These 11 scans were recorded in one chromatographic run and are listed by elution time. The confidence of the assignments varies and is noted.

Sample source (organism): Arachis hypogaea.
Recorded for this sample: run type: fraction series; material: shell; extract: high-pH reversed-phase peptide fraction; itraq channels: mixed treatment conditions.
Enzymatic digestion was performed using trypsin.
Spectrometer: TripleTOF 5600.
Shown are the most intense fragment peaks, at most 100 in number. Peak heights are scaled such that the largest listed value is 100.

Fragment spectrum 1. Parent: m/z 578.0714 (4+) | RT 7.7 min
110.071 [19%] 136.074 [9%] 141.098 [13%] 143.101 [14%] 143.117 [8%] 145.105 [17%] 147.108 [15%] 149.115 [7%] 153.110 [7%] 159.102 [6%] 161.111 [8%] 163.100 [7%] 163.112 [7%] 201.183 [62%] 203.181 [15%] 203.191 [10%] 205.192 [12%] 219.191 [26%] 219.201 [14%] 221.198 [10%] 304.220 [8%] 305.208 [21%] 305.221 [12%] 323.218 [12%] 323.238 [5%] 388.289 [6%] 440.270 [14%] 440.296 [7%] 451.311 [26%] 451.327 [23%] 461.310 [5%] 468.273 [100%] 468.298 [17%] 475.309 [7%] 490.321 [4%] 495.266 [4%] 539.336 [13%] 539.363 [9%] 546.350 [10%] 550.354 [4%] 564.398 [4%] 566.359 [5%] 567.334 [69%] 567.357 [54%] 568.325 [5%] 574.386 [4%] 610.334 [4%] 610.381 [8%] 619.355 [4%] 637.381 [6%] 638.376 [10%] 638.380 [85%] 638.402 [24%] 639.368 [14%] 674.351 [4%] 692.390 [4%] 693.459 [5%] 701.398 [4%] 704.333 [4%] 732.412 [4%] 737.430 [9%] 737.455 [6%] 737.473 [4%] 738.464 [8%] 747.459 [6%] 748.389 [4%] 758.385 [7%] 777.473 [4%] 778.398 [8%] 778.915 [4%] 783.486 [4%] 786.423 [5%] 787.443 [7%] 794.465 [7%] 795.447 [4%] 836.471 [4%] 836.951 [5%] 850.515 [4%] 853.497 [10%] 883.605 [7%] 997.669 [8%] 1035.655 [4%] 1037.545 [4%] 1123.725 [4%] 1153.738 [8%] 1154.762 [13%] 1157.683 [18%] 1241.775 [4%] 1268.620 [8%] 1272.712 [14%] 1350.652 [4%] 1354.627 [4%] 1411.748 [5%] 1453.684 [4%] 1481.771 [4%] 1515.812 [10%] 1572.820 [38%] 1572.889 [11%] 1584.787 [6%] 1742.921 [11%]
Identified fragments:
ion	m/z
y1 +K(itraq8)	451.31
y2 +K(itraq8)	883.61
y3 +N	997.67
y4 +C(cam)	1157.68
y5 +D	1272.71
y6²⁺ +E	701.40
y7 +N	1515.81
y8 +G	1572.82
y10 +AV	1742.92
b1 +(itraq8)-Y	468.27
b2 +V	567.33
b3 +A	638.38
b4 +V	737.46
b5 +G	794.47
b7 +NE	1037.55
y6-H2O²⁺	692.39
y8-NH3²⁺	778.40
a1	440.27
a2	539.34
a3	610.38
imm Y	136.07
Interpretation: (itraq8)-YVAVGNEDC(cam)NK(itraq8)K(itraq8) [confident, 99%]
Modifications: an iTRAQ 8-plex tag on the N-terminus, carbamidomethylation on C9, an iTRAQ 8-plex tag on K11 and an iTRAQ 8-plex tag on K12 | Molecular formula: C79[13C]21H165N26[15N]3O30S | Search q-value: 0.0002

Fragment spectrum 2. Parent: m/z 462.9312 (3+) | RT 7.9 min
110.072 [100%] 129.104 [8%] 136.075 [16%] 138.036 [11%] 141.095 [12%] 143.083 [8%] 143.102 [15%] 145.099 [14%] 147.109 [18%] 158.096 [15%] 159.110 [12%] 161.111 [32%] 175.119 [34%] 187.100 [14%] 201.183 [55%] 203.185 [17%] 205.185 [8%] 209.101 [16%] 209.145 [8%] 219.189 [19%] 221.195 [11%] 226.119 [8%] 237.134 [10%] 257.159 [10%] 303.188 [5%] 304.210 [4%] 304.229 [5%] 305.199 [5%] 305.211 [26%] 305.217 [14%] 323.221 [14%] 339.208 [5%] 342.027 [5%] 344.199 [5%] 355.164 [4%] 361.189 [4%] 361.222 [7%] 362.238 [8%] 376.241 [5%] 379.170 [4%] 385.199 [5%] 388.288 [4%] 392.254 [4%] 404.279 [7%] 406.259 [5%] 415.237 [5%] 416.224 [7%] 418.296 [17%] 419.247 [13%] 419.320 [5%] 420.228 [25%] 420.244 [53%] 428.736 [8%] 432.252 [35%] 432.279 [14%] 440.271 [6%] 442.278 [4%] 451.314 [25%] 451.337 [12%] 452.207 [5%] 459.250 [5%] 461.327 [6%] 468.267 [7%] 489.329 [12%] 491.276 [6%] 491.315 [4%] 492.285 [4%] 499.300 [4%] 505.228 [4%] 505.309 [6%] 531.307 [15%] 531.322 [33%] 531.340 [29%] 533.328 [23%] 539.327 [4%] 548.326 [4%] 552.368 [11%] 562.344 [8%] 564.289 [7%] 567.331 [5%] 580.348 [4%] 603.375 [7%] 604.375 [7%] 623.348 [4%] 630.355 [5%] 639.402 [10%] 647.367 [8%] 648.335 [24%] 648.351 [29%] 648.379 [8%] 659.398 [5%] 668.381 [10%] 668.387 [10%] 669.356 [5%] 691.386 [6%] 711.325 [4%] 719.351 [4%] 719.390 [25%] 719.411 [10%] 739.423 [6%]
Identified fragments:
ion	m/z
y1 +R	175.12
y3 +SV	361.22
y4 +A	432.25
y5 +V	531.32
y6 +H	668.38
y7 +A	739.42
b1 +(itraq8)-D	420.24
b2 +I	533.33
b3 +D	648.35
b4 +A	719.39
y1-NH3	158.10
y2-NH3	257.16
y3-NH3	344.20
y4-NH3	415.24
imm H	110.07
intact tag	305.21
Interpretation: (itraq8)-DIDAHVASVR [fairly confident, 90%]
Modifications: an iTRAQ 8-plex tag on the N-terminus | Molecular formula: C52[13C]7H99N18[15N]O19 | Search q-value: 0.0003

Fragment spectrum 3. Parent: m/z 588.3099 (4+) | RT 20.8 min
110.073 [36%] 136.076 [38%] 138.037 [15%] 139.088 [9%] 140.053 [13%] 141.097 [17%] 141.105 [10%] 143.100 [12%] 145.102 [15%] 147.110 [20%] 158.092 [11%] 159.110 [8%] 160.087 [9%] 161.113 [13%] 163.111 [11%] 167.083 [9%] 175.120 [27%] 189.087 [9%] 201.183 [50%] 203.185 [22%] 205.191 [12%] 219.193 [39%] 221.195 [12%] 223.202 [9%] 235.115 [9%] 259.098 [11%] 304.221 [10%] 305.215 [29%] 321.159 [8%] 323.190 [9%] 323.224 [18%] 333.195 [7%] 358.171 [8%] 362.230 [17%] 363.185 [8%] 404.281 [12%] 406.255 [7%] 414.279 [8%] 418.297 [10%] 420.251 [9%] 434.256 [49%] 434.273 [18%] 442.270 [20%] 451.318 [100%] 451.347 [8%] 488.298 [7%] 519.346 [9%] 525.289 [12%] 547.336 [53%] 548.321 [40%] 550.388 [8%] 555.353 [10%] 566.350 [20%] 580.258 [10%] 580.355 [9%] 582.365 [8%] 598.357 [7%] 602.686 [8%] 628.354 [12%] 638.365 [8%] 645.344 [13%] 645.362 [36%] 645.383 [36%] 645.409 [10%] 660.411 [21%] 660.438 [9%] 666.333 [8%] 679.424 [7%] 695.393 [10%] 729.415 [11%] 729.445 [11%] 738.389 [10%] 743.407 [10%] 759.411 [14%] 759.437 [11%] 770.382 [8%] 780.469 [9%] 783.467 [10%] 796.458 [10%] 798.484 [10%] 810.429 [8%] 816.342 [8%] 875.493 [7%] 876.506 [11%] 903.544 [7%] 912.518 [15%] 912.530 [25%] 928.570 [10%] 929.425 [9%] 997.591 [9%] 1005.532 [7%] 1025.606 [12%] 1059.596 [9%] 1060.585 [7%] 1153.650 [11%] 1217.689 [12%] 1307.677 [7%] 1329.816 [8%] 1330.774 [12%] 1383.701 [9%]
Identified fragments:
ion	m/z
y1 +K(itraq8)	451.32
y2 +M(ox)	598.36
b1 +(itraq8)-H	442.27
b2 +I	555.35
b4 +LD	783.47
b5 +E	912.52
b6 +I	1025.61
b9-H2O	1307.68
a1	414.28
imm H	110.07
intact tag	305.22
Interpretation: (itraq8)-HILDEIENGGPAAMM(ox)K(itraq8) [tentative, 50%] / (itraq8)-HILDEIENGGPAAM(ox)MK(itraq8) [tentative, 40%]
Protein: Ankyrin repeat domain-containing protein 2B (Ahy_A05g021723, A0A445CY91) | Position in protein: 164-179

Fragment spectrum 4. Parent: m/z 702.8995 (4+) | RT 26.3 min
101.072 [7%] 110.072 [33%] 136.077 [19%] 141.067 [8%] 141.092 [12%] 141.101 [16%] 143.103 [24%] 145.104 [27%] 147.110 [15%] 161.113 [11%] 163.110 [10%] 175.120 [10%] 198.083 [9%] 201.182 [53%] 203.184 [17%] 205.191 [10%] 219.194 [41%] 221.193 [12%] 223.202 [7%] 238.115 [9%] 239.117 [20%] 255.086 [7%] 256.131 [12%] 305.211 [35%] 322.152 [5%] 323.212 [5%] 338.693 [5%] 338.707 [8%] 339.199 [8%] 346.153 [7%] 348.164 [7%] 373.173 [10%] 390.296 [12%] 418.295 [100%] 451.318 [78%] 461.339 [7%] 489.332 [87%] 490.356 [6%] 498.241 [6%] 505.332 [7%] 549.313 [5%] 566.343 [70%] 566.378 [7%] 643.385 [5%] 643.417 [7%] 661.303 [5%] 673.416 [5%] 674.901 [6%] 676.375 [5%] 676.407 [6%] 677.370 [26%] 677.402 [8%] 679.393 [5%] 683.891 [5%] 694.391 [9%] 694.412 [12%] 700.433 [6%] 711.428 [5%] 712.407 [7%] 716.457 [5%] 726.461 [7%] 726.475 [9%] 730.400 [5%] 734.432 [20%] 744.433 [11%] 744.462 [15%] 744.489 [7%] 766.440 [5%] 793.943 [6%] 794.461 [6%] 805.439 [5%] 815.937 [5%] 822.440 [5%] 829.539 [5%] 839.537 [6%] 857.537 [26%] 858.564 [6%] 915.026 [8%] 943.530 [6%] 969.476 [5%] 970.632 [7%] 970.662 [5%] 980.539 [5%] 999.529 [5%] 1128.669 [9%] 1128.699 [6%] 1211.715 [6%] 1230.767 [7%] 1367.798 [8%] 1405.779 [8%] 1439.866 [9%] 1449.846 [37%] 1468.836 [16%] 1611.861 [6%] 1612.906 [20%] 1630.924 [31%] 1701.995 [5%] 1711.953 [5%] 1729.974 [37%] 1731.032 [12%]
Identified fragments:
ion	m/z
y1 +K(itraq8)	451.32
y2 +D	566.34
y3 +Q	694.41
y7	980.54
b1 +(itraq8)-I	418.30
b2 +A	489.33
b4 +PG	643.42
b5 +T	744.46
b6 +L	857.54
b7 +L	970.63
b9 +GT	1128.70
b11²⁺ +TH	683.89
b12²⁺ +T	734.43
b13 +Y	1630.92
b14 +V	1729.97
b15²⁺ +V	915.03
b16²⁺ +G	943.53
y2-NH3	549.31
y3-NH3	677.37
y3-H2O²⁺	338.71
y5-NH3	805.44
b6-H2O	839.54
b10-H2O	1211.72
b11-H2O²⁺	674.90
b12-H2O	1449.85
b13-H2O	1612.91
b14-H2O	1711.95
a1	390.30
a2	461.34
a5	716.46
a14	1702.00
PGT internal	256.13
imm Q	101.07
imm H	110.07
imm Y	136.08
intact tag	305.21
Interpretation: (itraq8)-IAPGTLLGTTHTYVVGTGAQDK(itraq8) [confident, 99%]
Modifications: an iTRAQ 8-plex tag on the N-terminus and an iTRAQ 8-plex tag on K22 | Molecular formula: C111[13C]14H206N32[15N]2O38 | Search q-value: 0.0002 | Protein: PSP proline-rich domain-containing protein (Ahy_B10g101019, A0A444WYE0) | Position in protein: 446-467

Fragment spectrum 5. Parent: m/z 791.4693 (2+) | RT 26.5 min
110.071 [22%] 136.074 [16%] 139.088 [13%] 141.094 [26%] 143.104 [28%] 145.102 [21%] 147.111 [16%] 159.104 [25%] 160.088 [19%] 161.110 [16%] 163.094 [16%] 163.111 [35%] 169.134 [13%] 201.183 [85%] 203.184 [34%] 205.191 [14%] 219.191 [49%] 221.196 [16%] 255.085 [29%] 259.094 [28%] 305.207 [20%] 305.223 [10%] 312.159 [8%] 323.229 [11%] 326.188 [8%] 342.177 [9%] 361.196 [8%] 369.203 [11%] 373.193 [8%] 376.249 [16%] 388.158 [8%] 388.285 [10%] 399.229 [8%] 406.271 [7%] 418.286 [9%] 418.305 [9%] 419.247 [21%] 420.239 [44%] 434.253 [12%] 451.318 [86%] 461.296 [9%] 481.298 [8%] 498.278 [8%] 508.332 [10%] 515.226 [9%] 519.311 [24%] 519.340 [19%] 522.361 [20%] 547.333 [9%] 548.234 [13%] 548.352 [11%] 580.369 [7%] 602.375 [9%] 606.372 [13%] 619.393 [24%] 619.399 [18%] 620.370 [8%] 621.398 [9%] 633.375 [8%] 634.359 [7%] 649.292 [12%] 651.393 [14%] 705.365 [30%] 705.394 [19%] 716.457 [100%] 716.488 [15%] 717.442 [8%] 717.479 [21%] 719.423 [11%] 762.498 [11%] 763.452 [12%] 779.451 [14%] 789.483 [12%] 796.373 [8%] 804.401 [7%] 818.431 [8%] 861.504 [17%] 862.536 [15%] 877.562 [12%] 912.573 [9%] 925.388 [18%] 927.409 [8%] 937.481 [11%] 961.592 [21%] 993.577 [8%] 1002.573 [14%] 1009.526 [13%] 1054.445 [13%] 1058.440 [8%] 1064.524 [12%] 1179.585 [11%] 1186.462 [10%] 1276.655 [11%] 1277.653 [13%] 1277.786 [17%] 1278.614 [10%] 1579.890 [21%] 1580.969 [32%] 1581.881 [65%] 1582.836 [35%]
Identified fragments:
ion	m/z
y1 +K(itraq8)	451.32
y2 +E	580.37
y3 +A	651.39
y5 +IL	877.56
b1 +(itraq8)-D	420.24
b2 +V	519.31
b4 +AD	705.37
b7 +ILA	1002.57
y3-NH3	634.36
Interpretation: (itraq8)-DVADILAEK(itraq8) [fairly confident, 90%]
Modifications: an iTRAQ 8-plex tag on the N-terminus and an iTRAQ 8-plex tag on K9 | Molecular formula: C56[13C]14H120N16[15N]2O22 | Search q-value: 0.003 | Protein: AB hydrolase-1 domain-containing protein (Ahy_B04g072242, A0A444ZMU5) | Position in protein: 279-287

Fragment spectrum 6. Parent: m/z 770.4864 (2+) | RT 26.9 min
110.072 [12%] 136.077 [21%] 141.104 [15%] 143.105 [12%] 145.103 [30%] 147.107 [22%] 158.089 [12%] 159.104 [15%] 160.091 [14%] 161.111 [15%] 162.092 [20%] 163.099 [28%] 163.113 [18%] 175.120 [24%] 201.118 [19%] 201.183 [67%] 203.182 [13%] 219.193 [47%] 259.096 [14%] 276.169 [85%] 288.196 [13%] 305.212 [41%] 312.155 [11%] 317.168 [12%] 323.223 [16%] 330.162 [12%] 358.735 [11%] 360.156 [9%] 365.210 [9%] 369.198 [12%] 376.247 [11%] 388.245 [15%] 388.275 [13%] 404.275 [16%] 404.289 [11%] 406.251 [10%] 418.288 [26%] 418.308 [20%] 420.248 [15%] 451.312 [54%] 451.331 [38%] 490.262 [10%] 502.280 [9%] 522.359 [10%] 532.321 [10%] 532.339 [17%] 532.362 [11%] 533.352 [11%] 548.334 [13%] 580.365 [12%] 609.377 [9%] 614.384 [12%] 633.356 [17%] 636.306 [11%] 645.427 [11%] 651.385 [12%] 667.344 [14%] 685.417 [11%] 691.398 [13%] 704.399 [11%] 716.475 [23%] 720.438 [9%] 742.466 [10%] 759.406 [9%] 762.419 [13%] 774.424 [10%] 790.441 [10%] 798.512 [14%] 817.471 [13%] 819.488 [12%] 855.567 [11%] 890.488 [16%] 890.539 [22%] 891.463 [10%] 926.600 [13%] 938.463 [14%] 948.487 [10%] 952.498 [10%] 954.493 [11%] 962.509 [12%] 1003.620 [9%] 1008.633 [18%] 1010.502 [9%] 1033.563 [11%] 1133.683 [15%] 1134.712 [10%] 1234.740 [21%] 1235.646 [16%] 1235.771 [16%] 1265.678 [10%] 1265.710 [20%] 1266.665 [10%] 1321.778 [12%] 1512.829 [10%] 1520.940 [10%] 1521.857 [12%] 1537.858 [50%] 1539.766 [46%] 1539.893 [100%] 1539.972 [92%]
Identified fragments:
ion	m/z
y1 +K(itraq8)	451.31
y2 +Y	614.38
y3 +A	685.42
y4 +L	798.51
y6 +PL	1008.63
b1 +(itraq8)-I	418.29
b2 +N	532.34
b4 +PL	742.47
b5 +L	855.57
b6 +A	926.60
prec	1539.97
imm Y	136.08
intact tag	305.21
Interpretation: (itraq8)-INPLLAYK(itraq8) [fairly confident, 90%]
Modifications: an iTRAQ 8-plex tag on the N-terminus and an iTRAQ 8-plex tag on K8 | Molecular formula: C59[13C]14H122N16[15N]2O17 | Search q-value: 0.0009 | Protein: Protein TIC 214 (ycf1, A0A1C7D2B7) | Position in protein: 1062-1069

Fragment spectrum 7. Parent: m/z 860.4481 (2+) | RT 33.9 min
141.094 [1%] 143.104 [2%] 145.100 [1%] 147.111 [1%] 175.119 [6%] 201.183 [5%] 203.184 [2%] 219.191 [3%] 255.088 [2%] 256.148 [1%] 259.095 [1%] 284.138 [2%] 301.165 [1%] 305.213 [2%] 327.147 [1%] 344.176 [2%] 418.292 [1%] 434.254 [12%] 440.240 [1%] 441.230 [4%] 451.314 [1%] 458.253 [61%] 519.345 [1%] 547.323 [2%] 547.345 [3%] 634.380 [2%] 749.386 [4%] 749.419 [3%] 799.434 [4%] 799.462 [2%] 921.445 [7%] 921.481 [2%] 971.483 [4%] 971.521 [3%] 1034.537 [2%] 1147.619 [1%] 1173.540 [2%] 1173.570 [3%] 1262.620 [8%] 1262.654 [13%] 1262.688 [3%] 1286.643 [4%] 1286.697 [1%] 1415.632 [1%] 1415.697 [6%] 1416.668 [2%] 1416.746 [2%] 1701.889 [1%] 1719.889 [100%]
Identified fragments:
ion	m/z
y1 +R	175.12
y3 +PW	458.25
y6 +IID	799.43
y8 +GD	971.48
y10 +SD	1173.54
y11 +L	1286.64
b1 +(itraq8)-E	434.25
b2 +L	547.35
b3 +S	634.38
b4 +D	749.39
b6 +GD	921.45
b7 +I	1034.54
b8 +I	1147.62
b9 +D	1262.65
y2-NH3	344.18
y3-H2O	440.24
y3-NH3	441.23
a2	519.35
prec	1719.89
PW internal	284.14
intact tag	305.21
Interpretation: (itraq8)-ELSDGDIIDPWR [confident, 99%]
Modifications: an iTRAQ 8-plex tag on the N-terminus | Molecular formula: C69[13C]7H118N19[15N]O25 | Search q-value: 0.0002

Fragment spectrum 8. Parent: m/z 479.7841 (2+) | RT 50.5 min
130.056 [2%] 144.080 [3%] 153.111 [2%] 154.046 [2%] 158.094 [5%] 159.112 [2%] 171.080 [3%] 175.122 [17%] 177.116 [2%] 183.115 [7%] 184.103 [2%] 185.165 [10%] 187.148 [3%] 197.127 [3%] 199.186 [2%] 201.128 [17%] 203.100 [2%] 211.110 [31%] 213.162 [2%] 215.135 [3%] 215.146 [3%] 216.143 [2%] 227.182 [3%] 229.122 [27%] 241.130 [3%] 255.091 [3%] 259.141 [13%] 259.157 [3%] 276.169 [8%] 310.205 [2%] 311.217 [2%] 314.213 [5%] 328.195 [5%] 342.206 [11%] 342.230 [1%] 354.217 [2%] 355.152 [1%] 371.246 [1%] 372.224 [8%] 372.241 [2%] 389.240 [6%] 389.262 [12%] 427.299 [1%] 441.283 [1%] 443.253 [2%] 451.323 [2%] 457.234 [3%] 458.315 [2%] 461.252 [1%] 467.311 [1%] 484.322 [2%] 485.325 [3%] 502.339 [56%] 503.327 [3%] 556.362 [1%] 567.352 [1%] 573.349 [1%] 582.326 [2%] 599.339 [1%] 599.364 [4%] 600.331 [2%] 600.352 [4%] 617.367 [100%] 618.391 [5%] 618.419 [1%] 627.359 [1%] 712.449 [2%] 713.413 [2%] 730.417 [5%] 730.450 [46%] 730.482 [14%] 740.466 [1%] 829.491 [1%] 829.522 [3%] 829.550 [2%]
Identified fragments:
ion	m/z
y1 +R	175.12
y2 +T	276.17
y4 +LL	502.34
y5 +D	617.37
y6 +I	730.45
y7 +V	829.52
b2 +(ac)-SV	229.12
b3 +I	342.21
b4 +D	457.23
y1-NH3	158.09
y2-NH3	259.14
y3-H2O	371.25
y3-NH3	372.22
y6-H2O	712.45
b2-H2O	211.11
a2	201.13
a3	314.21
VI-CO internal	185.17
VI internal	213.16
DLLT internal	443.25
Interpretation: (ac)-SVIDLLTR [confident, 99%]
Modifications: acetylation on the N-terminus | Molecular formula: C42H75N11O14 | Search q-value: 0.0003 | Protein: t-SNARE coiled-coil homology domain-containing protein (Ahy_A06g025882, A0A445CIZ1) | Position in protein: 2-9

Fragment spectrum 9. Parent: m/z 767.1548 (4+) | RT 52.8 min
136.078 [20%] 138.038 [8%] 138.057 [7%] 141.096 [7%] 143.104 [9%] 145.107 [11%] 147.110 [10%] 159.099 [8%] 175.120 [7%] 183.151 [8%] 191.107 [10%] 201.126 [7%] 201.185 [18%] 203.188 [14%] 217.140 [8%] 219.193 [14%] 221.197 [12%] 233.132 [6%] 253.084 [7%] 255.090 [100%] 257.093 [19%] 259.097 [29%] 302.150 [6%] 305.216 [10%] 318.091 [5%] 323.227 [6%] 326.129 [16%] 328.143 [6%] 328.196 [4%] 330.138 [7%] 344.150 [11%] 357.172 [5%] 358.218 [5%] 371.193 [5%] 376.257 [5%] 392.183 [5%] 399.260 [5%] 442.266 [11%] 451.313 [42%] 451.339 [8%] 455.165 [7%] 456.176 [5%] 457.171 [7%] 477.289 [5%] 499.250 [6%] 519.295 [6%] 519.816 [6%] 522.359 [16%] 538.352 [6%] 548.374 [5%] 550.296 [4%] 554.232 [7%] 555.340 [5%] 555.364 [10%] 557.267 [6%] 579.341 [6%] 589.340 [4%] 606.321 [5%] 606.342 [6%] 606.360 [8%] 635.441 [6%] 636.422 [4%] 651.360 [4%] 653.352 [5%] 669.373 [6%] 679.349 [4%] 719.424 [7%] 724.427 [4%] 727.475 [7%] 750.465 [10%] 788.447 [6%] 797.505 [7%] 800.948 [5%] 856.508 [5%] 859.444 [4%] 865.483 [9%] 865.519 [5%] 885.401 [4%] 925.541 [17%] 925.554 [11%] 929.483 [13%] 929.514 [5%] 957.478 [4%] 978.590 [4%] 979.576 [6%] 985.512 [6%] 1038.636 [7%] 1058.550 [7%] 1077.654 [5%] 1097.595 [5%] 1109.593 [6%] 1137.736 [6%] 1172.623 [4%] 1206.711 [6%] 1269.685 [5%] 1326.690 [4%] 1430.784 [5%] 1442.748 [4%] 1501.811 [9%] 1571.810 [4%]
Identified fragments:
ion	m/z
y1 +R	175.12
y5	669.37
y7 +YP	929.48
y8 +E	1058.55
b1 +(itraq8)-H	442.27
b2 +L	555.36
b5 +IEQ	925.54
b6 +L	1038.64
b6²⁺	519.82
b8-H2O	1206.71
imm Y	136.08
intact tag	305.22
Interpretation: (itraq8)-HLIEQLVSDDSQAGPLEYPFLYAR [fairly confident, 90%]
Modifications: an iTRAQ 8-plex tag on the N-terminus | Molecular formula: C133[13C]7H213N34[15N]O42 | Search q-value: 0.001 | Protein: Importin N-terminal domain-containing protein (Ahy_A05g022162, A0A445CZU0) | Position in protein: 465-488

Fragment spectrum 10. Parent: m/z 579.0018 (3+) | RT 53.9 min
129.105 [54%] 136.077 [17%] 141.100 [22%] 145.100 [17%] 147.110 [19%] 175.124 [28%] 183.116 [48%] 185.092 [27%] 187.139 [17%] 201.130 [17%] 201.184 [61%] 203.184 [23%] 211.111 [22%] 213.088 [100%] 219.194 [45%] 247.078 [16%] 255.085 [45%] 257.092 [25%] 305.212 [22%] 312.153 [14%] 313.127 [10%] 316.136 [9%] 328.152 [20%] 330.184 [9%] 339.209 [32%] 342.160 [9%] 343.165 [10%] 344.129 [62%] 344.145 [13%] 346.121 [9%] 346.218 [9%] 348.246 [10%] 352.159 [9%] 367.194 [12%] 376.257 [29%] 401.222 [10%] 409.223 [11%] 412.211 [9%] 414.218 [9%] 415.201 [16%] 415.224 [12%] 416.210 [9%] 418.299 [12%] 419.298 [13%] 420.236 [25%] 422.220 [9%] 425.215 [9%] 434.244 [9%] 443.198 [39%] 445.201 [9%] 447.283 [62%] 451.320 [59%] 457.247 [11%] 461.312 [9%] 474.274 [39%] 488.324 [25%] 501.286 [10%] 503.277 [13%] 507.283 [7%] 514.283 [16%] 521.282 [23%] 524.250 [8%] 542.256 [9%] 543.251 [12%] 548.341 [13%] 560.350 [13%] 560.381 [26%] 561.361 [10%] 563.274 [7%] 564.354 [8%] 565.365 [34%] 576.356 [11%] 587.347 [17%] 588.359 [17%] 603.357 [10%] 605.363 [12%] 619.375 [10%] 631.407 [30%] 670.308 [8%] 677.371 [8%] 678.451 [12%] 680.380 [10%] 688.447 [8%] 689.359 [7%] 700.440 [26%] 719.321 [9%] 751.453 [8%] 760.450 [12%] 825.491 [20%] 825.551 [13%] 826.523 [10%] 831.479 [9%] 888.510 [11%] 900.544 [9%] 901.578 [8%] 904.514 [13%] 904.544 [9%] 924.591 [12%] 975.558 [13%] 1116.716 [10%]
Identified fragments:
ion	m/z
y4	474.27
y5 +I	587.35
y6 +L	700.44
y8 +GF	904.51
y9 +A	975.56
y13²⁺	680.38
b1 +(itraq8)-A	376.26
b2 +A	447.28
b3 +L	560.38
b4 +A	631.41
b5 +E	760.45
b6 +A	831.48
b7 +G	888.51
y4-NH3	457.25
a2	419.30
intact tag	305.21
Interpretation: (itraq8)-AALAEAGFLIGLER [fairly confident, 90%]
Modifications: an iTRAQ 8-plex tag on the N-terminus | Molecular formula: C72[13C]7H131N20[15N]O22 | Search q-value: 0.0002

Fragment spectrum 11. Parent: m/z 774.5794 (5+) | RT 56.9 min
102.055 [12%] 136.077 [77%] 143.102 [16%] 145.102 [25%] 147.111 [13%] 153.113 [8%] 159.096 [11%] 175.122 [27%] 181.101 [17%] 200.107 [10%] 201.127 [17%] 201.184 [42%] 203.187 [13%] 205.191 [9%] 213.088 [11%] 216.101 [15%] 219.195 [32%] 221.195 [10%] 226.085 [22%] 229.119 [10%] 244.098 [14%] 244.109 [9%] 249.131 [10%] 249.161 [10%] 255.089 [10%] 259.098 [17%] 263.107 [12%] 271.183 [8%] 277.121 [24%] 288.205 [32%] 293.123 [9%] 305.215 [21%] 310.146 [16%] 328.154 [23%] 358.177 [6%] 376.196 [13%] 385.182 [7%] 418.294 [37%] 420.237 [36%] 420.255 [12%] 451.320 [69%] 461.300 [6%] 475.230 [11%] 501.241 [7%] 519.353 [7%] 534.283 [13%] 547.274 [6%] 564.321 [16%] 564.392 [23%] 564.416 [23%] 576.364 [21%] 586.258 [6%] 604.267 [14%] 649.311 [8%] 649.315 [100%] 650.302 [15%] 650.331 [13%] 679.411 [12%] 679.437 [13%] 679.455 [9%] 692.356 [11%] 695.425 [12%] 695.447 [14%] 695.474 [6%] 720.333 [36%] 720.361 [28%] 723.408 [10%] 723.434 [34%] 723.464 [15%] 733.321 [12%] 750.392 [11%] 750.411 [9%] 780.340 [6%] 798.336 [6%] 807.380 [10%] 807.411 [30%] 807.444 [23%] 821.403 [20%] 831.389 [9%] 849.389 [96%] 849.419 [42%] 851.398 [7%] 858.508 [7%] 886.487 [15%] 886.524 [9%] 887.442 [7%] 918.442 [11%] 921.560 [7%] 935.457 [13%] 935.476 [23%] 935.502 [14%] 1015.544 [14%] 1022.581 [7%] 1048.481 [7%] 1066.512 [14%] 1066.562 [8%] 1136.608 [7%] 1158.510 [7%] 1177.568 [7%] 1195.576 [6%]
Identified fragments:
ion	m/z
y1 +K(itraq8)	451.32
y2 +L	564.39
y3 +D	679.44
y6 +TNQ	1022.58
y7 +N	1136.61
b1 +(itraq8)-D	420.24
b2 +N	534.28
b3 +D	649.31
b4 +A	720.33
b5 +E	849.39
b5-H2O	831.39
b8-H2O	1158.51
a4	692.36
imm E	102.06
imm Y	136.08
intact tag	305.22
Interpretation: (itraq8)-DNDAEPTEFEETAAQYLFDLENTNQDLK(itraq8) [fairly confident, 90%]
Modifications: an iTRAQ 8-plex tag on the N-terminus and an iTRAQ 8-plex tag on K28 | Molecular formula: C154[13C]14H254N40[15N]2O62 | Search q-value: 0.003 | Protein: 40S ribosomal protein S7 (Ahy_A04g017107, A0A445DA11) | Position in protein: 76-103
Another precursor seems to contribute: (itraq8)-LTGFYENEMQGWFEIR, 3+, precursor 775.39. Ions: y2 288.21, b3 576.36, b4 723.43, y5 750.39, y6 807.41, y7 935.48, b6 1015.54, y8 1066.51